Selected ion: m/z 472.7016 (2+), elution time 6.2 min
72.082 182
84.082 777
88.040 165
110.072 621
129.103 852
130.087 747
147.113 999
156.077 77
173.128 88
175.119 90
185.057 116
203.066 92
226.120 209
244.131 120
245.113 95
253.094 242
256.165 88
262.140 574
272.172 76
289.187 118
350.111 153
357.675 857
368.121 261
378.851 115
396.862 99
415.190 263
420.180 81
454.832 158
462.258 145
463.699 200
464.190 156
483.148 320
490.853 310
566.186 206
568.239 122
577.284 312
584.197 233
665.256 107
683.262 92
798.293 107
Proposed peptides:
1. DDHDTVDK | very strong, 99%
Chemical formula: C37H57N11O18 | Calculated mass: 943.3883 Da | Precursor mass error: +0.4 ppm | Share of listed intensity explained: 84% | From protein: Heterogeneous nuclear ribonucleoprotein A3 (HNRNPA3, P51991) | Residues: 175-182 | Species: Homo sapiens | Order not shown by the fragments: none
Fragment annotation: 72.082 is V immonium, 84.082 is K-NH3 immonium, 88.040 is a1, 110.072 is H immonium, 129.103 is y1-H2O, 130.087 is y1-NH3, 147.113 is y1, 203.066 is a2, 244.131 is y2-H2O, 245.113 is y2-NH3, 253.094 is int(DH), 262.140 is y2, 350.111 is b3-H2O, 357.675 is y6++, 368.121 is b3, 415.190 is y7++, 462.258 is y4, 463.699 is parent-H2O++, 464.190 is parent-NH3++, 483.148 is b4, 566.186 is b5-H2O, 577.284 is y5, 584.197 is b5, 665.256 is b6-H2O, 683.262 is b6, 798.293 is b7

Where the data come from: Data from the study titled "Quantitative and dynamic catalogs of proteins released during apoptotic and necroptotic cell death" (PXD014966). Material from Homo sapiens was analysed. Conditions of this sample: treatment: vehicle (DMSO); time: 7 h; method: label-free. The proteins underwent trypsin digestion. MS/MS fragmentation: HCD.